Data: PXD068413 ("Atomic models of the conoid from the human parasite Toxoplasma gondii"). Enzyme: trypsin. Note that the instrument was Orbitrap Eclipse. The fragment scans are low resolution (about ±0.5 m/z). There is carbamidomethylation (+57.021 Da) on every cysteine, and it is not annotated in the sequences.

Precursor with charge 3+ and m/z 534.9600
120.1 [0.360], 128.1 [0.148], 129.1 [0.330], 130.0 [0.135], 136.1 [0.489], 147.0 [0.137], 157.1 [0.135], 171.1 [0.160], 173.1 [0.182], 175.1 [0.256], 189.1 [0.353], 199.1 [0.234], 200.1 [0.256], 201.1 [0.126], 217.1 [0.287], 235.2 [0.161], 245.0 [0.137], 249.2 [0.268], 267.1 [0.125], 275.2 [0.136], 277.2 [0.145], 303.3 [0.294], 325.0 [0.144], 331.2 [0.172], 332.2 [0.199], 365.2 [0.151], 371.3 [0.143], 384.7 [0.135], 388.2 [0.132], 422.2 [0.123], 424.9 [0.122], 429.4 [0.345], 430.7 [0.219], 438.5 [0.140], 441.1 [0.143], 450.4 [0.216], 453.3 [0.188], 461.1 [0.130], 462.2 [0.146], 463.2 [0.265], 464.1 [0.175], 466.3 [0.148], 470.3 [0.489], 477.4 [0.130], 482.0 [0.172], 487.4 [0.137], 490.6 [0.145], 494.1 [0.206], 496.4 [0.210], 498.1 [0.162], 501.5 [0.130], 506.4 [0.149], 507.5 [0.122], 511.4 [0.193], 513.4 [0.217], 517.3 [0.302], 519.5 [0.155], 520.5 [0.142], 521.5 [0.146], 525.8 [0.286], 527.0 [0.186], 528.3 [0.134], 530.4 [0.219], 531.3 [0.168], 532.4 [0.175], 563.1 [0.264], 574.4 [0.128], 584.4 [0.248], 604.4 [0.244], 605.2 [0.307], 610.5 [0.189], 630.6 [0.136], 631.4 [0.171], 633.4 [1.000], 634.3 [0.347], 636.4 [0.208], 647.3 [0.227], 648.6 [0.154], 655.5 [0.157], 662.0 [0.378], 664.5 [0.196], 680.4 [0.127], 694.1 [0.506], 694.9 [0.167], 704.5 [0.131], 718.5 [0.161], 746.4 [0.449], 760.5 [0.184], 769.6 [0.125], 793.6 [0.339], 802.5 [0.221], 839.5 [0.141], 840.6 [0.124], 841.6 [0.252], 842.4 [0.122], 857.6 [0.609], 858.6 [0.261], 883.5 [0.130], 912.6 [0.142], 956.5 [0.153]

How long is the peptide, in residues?
Residues: 13.

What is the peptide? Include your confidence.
{"VRDVYLPLDHFTK": "secure, 99%"}

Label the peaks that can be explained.
120.1 is imm(F) | 129.1 is y1-H2O or b2++ | 136.1 is imm(Y) | 147.0 is y1 | 371.3 is b3 | 429.4 is y7++ | 470.3 is b4 | 532.4 is y4 | 605.2 is b10++ | 633.4 is b5 | 634.3 is b5 M+1 | 647.3 is y5 | 746.4 is b6 | 760.5 is y6 | 857.6 is y7 | 858.6 is y7 M+1 | 956.5 is b8

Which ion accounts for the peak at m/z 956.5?
Peak at m/z 956.5, assigned b8: the first 8 residues (VRDVYLPL), charge 1+.

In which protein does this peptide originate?
RNA recognition motif-containing protein (TGME49_270640, S8F4M6), residues 31 to 43.

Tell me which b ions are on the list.
b3, b4, b5, b6, b8 and b10.

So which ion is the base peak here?
The m/z 633.4 peak is b5, meaning the first 5 residues (VRDVY), charge 1+.